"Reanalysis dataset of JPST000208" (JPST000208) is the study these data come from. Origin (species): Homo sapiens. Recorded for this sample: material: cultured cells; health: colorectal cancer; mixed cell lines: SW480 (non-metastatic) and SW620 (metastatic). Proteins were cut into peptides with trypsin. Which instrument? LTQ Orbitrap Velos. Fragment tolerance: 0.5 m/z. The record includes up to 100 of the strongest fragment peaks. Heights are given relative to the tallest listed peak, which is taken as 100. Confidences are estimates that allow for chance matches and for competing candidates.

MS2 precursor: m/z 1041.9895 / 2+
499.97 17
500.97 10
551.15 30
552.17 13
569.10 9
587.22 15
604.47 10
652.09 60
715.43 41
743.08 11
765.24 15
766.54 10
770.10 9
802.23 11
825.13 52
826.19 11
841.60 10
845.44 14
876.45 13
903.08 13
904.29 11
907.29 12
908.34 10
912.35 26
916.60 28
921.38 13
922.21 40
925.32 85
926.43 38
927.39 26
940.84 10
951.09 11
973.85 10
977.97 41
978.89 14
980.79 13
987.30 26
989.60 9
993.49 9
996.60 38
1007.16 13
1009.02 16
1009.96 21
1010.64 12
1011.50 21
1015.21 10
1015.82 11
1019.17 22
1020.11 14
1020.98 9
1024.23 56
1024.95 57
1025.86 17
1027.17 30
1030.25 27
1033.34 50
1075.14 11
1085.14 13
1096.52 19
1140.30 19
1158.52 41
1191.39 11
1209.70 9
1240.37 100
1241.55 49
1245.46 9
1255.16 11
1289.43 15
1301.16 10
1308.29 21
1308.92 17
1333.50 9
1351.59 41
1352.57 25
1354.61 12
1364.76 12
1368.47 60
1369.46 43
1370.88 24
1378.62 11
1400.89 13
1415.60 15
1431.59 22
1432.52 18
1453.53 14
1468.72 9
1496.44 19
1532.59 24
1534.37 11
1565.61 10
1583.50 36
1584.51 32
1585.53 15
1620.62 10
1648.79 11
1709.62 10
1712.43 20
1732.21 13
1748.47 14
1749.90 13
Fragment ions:
1240.37	y(9)
925.32	y(7)
1368.47	y(10)
652.09	y(5)
1033.34	p-H2O^2
1241.55	y(9) 13C
1369.46	y(10) 13C
1158.52	b(9)
977.97	y(15)^2
715.43	b(6)
926.43	y(7) 13C
1583.50	y(12)
1584.51	y(12) 13C
551.15	y(4)
1532.59	b(12)
1431.59	b(11)
1011.50	b(8)-H2O
1496.44	y(11)
1432.52	b(11) 13C
765.24	y(6)
587.22	b(5)
552.17	y(4) 13C
921.38	y(14)^2
907.29	y(7)-H2O
1565.61	y(12)-H2O
Candidate peptides:
- KLEESKQWEC(cam)LTSEC(cam)R (99%)
Monoisotopic mass: 2081.9510 Da
Mass error: +6.4 ppm
Protein: Proteasome adapter and scaffold protein ECM29 (ECPAS, Q5VYK3)
Precursor neutral mass: 2081.964 Da